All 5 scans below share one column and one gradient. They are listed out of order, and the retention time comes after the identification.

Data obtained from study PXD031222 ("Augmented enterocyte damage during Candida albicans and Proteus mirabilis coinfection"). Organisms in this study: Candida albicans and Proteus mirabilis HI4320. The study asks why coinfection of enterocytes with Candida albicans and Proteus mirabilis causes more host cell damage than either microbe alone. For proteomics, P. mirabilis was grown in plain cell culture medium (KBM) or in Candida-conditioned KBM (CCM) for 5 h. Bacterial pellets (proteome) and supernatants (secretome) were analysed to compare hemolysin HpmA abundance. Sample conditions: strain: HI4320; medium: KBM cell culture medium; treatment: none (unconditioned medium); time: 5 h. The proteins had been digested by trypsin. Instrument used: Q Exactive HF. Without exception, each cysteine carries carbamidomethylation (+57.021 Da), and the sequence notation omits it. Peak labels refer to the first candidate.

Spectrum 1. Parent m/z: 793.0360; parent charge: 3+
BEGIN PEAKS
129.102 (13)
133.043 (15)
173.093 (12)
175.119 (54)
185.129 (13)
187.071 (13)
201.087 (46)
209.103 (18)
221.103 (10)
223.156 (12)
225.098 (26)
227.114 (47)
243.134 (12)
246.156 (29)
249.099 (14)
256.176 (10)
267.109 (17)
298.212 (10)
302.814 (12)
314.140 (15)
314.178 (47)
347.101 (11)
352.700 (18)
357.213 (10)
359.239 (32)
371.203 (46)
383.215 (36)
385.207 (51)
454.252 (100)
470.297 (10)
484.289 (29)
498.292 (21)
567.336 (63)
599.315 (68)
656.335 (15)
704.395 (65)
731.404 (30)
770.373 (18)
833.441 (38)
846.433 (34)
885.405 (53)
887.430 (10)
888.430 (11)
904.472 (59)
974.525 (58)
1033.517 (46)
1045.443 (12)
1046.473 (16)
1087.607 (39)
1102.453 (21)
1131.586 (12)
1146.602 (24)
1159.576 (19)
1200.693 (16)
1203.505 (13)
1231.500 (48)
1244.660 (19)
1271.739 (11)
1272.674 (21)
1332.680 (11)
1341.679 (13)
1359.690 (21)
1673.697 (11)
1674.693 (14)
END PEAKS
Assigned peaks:
133.043  imm(C(cam))
173.093  internal-EA-CO
175.119  y(1)
185.129  internal-IA
187.071  internal-GE
201.087  internal-EA
209.103  internal-AH
243.134  internal-EL
246.156  y(2)
249.099  internal-EH-H2O
256.176  b(2)
267.109  internal-EH
347.101  internal-CGE
352.700  y(6)++
371.203  b(3)
383.215  y(3)
454.252  y(4)
484.289  b(4)
567.336  y(5)
599.315  b(5)
656.335  b(6)
704.395  y(6)
770.373  b(7)
833.441  y(7)
885.405  b(8)
904.472  y(8)
1033.517  y(9)
1045.443  b(9)
1102.453  b(10)
1146.602  y(10)
1203.505  a(11)
1231.500  b(11)
1673.697  b(15)
1674.693  b(15) M+1
Best match: RVDLN(deam)GNDCGELEAEHIAHAR
Confidence in the match: near certain, 99%
Retention time: 46.1 min

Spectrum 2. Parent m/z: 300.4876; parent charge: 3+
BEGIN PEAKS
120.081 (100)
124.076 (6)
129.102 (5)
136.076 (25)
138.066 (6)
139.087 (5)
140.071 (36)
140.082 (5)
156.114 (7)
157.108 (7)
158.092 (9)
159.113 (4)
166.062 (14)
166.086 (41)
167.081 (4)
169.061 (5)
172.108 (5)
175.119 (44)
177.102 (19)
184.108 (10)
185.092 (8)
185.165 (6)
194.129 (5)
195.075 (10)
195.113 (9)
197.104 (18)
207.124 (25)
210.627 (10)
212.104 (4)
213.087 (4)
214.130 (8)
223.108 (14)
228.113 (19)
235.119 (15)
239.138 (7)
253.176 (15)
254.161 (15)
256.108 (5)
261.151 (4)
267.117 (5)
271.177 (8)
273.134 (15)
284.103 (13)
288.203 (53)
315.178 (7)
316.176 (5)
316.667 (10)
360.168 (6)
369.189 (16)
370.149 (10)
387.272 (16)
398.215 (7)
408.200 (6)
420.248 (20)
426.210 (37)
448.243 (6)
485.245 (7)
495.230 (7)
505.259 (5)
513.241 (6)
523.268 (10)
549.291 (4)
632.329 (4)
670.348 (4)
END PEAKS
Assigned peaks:
120.081  imm(F)
166.086  y(1)
212.104  b(2)-H2O
213.087  b(2)-NH3
223.108  y(2)
315.178  internal-TGR
360.168  y(3)
426.210  b(4)-NH3
448.243  internal-GRPH
523.268  b(5)-NH3
670.348  y(6)
Best match: QTGRPHGF
Confidence in the match: very likely, 95%
Retention time: 18.1 min

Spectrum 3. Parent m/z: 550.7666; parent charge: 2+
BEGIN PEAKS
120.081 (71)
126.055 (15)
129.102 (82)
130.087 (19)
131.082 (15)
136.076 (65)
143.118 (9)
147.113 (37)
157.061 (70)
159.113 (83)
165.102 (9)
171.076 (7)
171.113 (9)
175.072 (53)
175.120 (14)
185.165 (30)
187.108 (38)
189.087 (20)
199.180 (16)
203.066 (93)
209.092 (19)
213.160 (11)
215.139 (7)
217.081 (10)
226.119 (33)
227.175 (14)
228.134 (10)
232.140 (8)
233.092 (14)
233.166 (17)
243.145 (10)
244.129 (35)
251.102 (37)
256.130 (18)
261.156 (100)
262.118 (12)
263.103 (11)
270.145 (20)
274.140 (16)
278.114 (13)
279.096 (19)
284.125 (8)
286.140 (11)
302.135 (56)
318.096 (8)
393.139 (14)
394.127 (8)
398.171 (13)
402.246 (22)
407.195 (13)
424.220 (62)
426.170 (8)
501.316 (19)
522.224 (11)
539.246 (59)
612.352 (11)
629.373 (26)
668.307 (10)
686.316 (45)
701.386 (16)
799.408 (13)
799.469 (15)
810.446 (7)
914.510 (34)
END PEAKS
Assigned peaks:
120.081  imm(F)
129.102  y(1)-H2O
130.087  y(1)-NH3
136.076  imm(Y)
147.113  y(1)
175.072  a(2)
185.165  internal-VL-CO
203.066  b(2)
213.160  internal-VL
243.145  y(2)-H2O
244.129  y(2)-NH3
251.102  internal-N(deam)Y-CO
261.156  y(2)
263.103  internal-FN(deam)
274.140  a(3)
278.114  internal-YN
279.096  internal-N(deam)Y
284.125  b(3)-H2O
302.135  b(3)
393.139  internal-N(deam)YN
407.195  y(3)-NH3
424.220  y(3)
426.170  internal-FN(deam)Y
522.224  y(4)-NH3
539.246  y(4)
686.316  y(5)
Best match: SDVLFN(deam)YNK
Confidence in the match: near certain, 99%
Retention time: 58.9 min

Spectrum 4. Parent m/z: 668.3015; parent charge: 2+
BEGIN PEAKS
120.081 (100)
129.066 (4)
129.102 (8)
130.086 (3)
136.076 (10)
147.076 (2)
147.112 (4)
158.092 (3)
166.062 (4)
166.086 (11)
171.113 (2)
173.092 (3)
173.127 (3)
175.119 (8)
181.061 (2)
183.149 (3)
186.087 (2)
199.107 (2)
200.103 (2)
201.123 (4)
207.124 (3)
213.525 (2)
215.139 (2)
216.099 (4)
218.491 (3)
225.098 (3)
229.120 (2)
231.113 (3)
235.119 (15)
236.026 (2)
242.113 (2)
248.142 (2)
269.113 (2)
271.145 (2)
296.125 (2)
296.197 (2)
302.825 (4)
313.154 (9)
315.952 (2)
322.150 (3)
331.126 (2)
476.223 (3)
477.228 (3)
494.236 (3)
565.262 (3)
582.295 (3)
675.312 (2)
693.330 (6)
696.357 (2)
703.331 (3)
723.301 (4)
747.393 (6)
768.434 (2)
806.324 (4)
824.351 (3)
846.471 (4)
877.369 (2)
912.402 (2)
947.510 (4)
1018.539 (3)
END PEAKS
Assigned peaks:
120.081  imm(F)
166.086  y(1)
173.092  internal-AT
200.103  internal-AQ
207.124  internal-PH-CO
216.099  b(2)
225.098  internal-HS
235.119  internal-PH
313.154  y(2)
322.150  internal-PHS
331.126  b(3)
494.236  y(9)-H2O++
723.301  b(7)
824.351  b(8)
877.369  b(9)-H2O
Best match: TNDPHSATAQFF
Confidence in the match: near certain, 99%
Retention time: 60.4 min

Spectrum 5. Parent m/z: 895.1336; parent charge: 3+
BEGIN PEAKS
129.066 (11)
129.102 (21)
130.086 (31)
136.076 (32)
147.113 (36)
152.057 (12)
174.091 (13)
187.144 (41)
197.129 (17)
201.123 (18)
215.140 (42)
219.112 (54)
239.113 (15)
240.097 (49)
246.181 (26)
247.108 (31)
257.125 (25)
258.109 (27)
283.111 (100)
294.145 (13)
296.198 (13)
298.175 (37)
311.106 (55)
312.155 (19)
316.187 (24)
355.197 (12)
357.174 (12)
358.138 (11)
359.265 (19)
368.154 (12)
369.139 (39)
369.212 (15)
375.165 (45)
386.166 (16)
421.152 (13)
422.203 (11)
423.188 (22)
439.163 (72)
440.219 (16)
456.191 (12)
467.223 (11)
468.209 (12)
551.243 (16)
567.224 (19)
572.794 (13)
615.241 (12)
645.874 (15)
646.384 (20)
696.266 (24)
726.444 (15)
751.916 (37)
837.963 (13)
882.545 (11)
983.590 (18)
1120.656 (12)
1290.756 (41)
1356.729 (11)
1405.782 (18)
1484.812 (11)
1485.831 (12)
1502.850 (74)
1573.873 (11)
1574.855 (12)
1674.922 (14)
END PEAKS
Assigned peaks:
129.102  y(1)-H2O
130.086  y(1)-NH3
136.076  imm(Y)
147.113  y(1)
187.144  internal-TI-CO
197.129  internal-TI-H2O
201.123  internal-VT
215.140  internal-TI
239.113  internal-HT
240.097  internal-QE-H2O
246.181  y(2)
247.108  b(2)-CH4SO
257.125  internal-QQ
258.109  internal-QE
283.111  a(2)
298.175  internal-TIT-H2O
311.106  b(2)
316.187  internal-TIT
357.174  internal-QEV
359.265  y(3)
368.154  internal-QQE-H2O
375.165  b(3)-CH4SO
386.166  internal-QQE
421.152  b(3)-H2O
439.163  b(3)
567.224  b(4)
645.874  y(12)++
696.266  b(5)
726.444  y(7)
751.916  y(14)++
837.963  y(16)++
882.545  y(8)
983.590  y(9)
1120.656  y(10)
1290.756  y(12)
1405.782  y(13)
1484.812  y(14)-H2O
1485.831  y(14)-NH3
1502.850  y(14)
1573.873  y(15)
1674.922  y(16)
Best match: M(ox)YQQEVTITAPN(deam)GLHTRPAAQLVK
Confidence in the match: near certain, 99%
Retention time: 83.4 min